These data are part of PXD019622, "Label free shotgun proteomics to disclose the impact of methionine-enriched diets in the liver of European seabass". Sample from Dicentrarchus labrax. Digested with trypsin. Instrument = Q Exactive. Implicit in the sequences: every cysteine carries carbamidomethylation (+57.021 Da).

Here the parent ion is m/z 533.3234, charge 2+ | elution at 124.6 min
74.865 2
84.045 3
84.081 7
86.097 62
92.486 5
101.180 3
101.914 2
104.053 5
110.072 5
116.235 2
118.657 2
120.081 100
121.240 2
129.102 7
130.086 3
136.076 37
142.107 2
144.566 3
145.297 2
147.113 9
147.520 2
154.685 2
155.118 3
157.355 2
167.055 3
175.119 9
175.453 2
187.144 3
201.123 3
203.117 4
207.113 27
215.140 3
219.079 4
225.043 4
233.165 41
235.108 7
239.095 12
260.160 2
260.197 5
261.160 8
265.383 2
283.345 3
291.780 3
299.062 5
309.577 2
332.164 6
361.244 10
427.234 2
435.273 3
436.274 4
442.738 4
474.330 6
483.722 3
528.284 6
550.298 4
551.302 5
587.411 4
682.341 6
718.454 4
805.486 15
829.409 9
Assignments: 84.081: imm. K-NH3; 86.097: imm. L/I; 104.053: imm. M; 120.081: imm. F; 129.102: y1-H2O; 130.086: y1-NH3; 147.113: y1; 187.144: LT-CO internal; 201.123: LS internal; 215.140: LT internal; 219.079: SM internal; 233.165: a2; 260.197: y2; 261.160: b2; 332.164: LSM internal; 361.244: y3; 474.330: y4; 587.411: y5; 718.454: y6; 805.486: y7
Top hit: FLSMLLTLK
Estimated confidence: confident
Mods: none | Chemical formula: C51H88N10O12S | Theoretical neutral mass: 1064.6304 Da | Error: +1.7 ppm | Measured neutral mass: 1064.632 Da